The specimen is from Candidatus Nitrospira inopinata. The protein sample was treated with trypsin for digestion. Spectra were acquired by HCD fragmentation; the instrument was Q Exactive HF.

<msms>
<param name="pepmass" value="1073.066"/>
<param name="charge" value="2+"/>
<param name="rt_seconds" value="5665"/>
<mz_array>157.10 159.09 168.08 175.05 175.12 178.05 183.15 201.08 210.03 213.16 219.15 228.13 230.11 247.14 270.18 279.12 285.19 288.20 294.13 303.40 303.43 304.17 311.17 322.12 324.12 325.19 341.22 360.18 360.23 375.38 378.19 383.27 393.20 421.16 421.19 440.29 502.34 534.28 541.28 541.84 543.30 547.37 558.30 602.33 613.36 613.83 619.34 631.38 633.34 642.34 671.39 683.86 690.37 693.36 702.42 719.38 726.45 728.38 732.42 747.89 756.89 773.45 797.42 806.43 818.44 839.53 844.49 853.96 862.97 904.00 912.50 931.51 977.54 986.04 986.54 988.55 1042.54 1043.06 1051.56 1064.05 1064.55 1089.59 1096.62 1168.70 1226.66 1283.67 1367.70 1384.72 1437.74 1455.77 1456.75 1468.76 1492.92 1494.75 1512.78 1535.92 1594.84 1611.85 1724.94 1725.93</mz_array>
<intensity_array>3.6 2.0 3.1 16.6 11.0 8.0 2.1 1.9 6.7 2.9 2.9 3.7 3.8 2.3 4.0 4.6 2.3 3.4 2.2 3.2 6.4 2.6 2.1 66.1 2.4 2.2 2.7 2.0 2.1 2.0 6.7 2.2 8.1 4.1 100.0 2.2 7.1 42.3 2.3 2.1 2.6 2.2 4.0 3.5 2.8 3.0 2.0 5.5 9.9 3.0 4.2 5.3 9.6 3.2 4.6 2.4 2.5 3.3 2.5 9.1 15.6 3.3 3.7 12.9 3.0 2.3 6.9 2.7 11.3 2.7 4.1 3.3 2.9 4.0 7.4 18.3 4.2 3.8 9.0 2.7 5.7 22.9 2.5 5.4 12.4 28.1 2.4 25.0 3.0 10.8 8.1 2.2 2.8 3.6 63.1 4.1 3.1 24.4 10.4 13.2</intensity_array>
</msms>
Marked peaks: 175.12: y1 +R, 288.20: y2 +L, 502.34: y4 +TL, 631.38: y5 +E, 702.42: y6 +A, 773.45: y7 +A, 844.49: y8 +A, 988.55: y10 +GS, 1089.59: y11 +T, 1226.66: y12 +H, 613.83: y12++, 1283.67: y13 +G, 642.34: y13++, 1384.72: y14 +T, 1455.77: y15 +A, 728.38: y15++, 1512.78: y16 +G, 756.89: y16++, 1611.85: y17 +V, 806.43: y17++, 1724.94: y18 +L, 862.97: y18++, 912.50: y19++ +V, 986.04: y20++ +F, 175.05: b1 +[+43.0058]-M, 322.12: b2 +F, 421.19: b3 +V, 534.28: b4 +L, 633.34: b5 +V, 690.37: b6 +G, 613.36: y5-H2O, 1367.70: y14-NH3, 683.86: y14-H2O++, 1437.74: y15-H2O, 719.38: y15-H2O++, 747.89: y16-H2O++, 1594.84: y17-NH3, 797.42: y17-H2O++, 853.96: y18-H2O++, 904.00: y19-NH3++, 294.13: a2, 393.20: a3, 1064.55: parent-NH3++, 157.10: internal VG, 213.16: internal VL, 219.15: internal FV-CO, 228.13: internal VGA, 230.11: internal GAT, 247.14: internal FV, 270.18: internal LVG, 341.22: internal LVGA, 360.23: internal FVL, 986.54: y20++ M+1, 1725.93: y18 M+1
Match: [+43.0058]-MFVLVGATGHTGSAAAETLLR
Estimated probability: 0.90
Calculated monoisotopic mass: 2144.1048 Da
Backbone bonds with an ion: 18 of 20
Source protein: NmrA-like domain-containing protein (NITINOP_0176, A0A0S4KPC9)
Residues the ladder does not order: G12-S13, T18-L19